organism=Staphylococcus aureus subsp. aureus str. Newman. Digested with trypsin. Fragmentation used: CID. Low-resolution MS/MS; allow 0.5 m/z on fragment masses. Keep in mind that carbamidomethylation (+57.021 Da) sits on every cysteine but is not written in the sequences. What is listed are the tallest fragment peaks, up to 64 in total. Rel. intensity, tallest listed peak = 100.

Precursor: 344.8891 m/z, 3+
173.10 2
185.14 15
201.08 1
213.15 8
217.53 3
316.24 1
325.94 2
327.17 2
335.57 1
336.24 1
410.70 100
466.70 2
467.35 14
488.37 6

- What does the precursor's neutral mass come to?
  Multiplying (m/z − 1.00728) by 3 gives a neutral mass of 1031.645 Da.

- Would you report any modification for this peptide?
  Yes, the peptide bears a heavy SILAC label on R8 and a heavy SILAC label on K9.

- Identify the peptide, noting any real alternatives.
  VIGITDLR[Label:13C(6)15N(4)]K[Label:13C(6)15N(2)], probability 0.98

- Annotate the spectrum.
  410.70: y(7)++, 185.14: a(2), 467.35: y(8)++, 213.15: b(2)

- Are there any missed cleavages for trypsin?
  There are none.

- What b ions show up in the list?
  b2.

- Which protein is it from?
  Uncharacterized protein (NWMN_0530, A0A0H3KEM8), residues 74 to 82.